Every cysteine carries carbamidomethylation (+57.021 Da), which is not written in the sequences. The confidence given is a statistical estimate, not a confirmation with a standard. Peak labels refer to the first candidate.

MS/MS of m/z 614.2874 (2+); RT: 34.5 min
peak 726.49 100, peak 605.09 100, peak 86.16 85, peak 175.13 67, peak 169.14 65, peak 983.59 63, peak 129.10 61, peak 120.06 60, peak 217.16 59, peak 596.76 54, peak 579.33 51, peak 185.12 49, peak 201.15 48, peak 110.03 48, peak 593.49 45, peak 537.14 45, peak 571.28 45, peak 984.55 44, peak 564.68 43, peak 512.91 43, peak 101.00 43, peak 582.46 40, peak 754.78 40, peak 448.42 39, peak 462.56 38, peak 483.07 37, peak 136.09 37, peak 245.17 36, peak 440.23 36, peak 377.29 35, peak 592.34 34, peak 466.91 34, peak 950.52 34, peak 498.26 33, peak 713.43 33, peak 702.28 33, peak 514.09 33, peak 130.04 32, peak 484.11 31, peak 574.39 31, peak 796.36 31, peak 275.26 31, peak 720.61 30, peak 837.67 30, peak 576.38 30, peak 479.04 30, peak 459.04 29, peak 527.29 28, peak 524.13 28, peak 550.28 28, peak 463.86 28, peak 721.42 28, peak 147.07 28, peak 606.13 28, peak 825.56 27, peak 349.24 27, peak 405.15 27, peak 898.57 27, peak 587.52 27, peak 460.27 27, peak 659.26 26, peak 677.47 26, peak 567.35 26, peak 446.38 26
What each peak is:
- y1 +R, 175.13
- y3 +TT, 377.29
- y5 +SD, 579.33
- y6 +F, 726.49
- y8 +EQ, 983.59
- b2 +IM, 245.17
- a2, 217.16
- precursor-18^2, 605.09
- Imm-F, 120.06
- y8 M+1, 984.55
ID: IMEQFSDTTR (confidence 0.99)
Mods: none
Formula: C51H82N14O19S
Calculated monoisotopic mass: 1226.5601 Da
Explained intensity: 24%
Source protein: Replication factor C subunit 4, putative (TGME49_210960, A0A125YWJ7)
Protein's organism: Toxoplasma gondii
Residues the ladder does not order: I1-M2, E3-Q4, S6-D7

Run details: Sample source (organism): Toxoplasma gondii. The peptides come from proteins digested with trypsin. Measurements were performed with Orbitrap Eclipse as the instrument. MS2 resolution: low (0.5 m/z tolerance).